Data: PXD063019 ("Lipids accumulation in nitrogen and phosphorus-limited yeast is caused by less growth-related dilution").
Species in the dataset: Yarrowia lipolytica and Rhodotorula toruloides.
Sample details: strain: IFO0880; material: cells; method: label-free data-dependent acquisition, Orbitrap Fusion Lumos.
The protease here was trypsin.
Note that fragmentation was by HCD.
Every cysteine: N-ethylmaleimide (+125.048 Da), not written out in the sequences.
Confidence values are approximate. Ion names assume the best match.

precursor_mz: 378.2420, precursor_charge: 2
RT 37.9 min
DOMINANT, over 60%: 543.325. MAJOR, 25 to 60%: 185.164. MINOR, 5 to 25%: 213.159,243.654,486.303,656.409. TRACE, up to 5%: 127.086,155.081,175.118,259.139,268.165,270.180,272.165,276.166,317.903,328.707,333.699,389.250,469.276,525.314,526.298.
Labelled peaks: y(1) +R at 175.12 | y(2) +T at 276.17 | y(3) +L at 389.25 | y(4) +P at 486.30 | y(4)^2 at 243.65 | y(5) +G at 543.33 | y(5)^2 at 272.17 | y(6) +L at 656.41 | y(6)^2 at 328.71 | b(2) +VL at 213.16 | b(3) +G at 270.18 | y(2)-17 at 259.14 | y(4)-17 at 469.28 | y(5)-18 at 525.31 | y(5)-17 at 526.30 | a(2) at 185.16 | internal GP-28 at 127.09 | internal GP at 155.08 | internal LGP at 268.17
Proposed peptides: {"VLGPLTR": "99%"}
Chemical formula: C34H62N10O9
Monoisotopic mass: 754.4701 Da
Precursor mass error: -0.9 ppm
Matched intensity: 99%
Bond coverage: 6 of 6
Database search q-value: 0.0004
Specificity: one end was not made by the enzyme